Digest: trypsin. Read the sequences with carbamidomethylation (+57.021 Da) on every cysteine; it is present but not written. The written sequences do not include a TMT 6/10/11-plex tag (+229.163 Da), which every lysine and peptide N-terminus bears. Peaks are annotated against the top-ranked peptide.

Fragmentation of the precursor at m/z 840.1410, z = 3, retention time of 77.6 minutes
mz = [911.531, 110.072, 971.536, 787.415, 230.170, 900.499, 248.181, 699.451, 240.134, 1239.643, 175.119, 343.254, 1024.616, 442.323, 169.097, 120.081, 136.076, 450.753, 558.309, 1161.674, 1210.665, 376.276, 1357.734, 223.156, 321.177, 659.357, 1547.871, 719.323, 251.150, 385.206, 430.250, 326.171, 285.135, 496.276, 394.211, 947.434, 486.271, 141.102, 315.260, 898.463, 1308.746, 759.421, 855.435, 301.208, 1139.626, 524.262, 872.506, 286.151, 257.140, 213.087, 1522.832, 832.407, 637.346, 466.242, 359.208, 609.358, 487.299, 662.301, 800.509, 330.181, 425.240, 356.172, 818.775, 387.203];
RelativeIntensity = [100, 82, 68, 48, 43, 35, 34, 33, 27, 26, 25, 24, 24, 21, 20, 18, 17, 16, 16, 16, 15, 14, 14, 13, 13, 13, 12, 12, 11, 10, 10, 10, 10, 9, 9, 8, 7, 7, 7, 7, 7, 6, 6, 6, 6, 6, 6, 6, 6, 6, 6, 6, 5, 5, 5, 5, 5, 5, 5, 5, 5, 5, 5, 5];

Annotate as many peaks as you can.
175.119 is y1, 487.299 is y4, 699.451 is y6, 911.531 is y8, 1024.616 is y9, 1161.674 is y10, 1308.746 is y11, 1547.871 is y14, 301.208 is b1, 430.250 is b2, 558.309 is b3, 659.357 is b4, 787.415 is b5, 900.499 is b6, 971.536 is b7, 1139.626 is b9, 1210.665 is b10, 1357.734 is b11, 286.151 is y2-NH3, 759.421 is a5, 872.506 is a6, 141.102 is internal-AP-CO, 169.097 is internal-AP, 213.087 is internal-PD, 223.156 is internal-HL-CO, 240.134 is internal-APA, 251.150 is internal-HL, 257.140 is internal-FH-CO, 285.135 is internal-FH, 326.171 is internal-LPD, 356.172 is internal-AFH, 387.203 is internal-PAAF, 425.240 is internal-PDLV, 496.276 is internal-PDLVA, 524.262 is internal-PAAFH, 609.358 is internal-PDLVAI, 637.346 is internal-PAAFHL, 110.072 is imm. H, 120.081 is imm. F, 230.170 is cleaved tag

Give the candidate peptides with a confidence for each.
AEQTQLAPAAFHLPDLVAIQR (confident, 99%)